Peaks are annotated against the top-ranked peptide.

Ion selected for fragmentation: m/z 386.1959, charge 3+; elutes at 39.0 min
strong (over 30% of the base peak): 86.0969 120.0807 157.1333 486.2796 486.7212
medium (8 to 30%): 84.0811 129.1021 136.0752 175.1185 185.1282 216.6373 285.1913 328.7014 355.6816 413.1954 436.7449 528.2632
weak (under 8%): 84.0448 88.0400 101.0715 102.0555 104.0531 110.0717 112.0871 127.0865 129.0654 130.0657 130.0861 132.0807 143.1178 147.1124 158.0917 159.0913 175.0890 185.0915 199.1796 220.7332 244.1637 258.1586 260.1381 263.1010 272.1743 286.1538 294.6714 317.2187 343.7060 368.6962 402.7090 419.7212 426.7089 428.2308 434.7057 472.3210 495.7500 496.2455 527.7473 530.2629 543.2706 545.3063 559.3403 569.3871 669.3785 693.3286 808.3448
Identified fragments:
  86.0969 Imm-L/I
  88.0400 Imm-D
  112.0871 Imm-R-17
  120.0807 Imm-F
  136.0752 Imm-Y
  157.1333 a2
  158.0917 y1-17
  175.1185 y1
  185.1282 b2
  216.6373 y3^2
  258.1586 y2-18
  263.1010 int. FD
  355.6816 y5^2
  413.1954 y6^2
  530.2629 y4-17
  543.2706 y8^2
  693.3286 y5-17
Match: ALFDYDRTR
Probability correct: 0.99
Formula: C51H77N15O16; Error: -1.2 ppm; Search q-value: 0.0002; Protein: Disks large homolog 3 (DLG3, Q92796); Location: 508-516

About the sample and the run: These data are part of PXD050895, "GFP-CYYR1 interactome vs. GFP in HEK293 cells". Biological source: Homo sapiens. The study asks which proteins interact with the previously uncharacterised protein CYYR1. HEK293 cells were transfected with GFP-CYYR1 or GFP alone, and lysates were purified on GFP-Trap resin and compared by label-free quantitative proteomics, with five biological replicates per condition. Conditions of this sample: strain: HEK293; material: cell lysate; extract: GFP-Trap affinity pull-down. Cleaved with trypsin. The peptide ions were fragmented by HCD; the mass spectrometer was Q Exactive HF-X.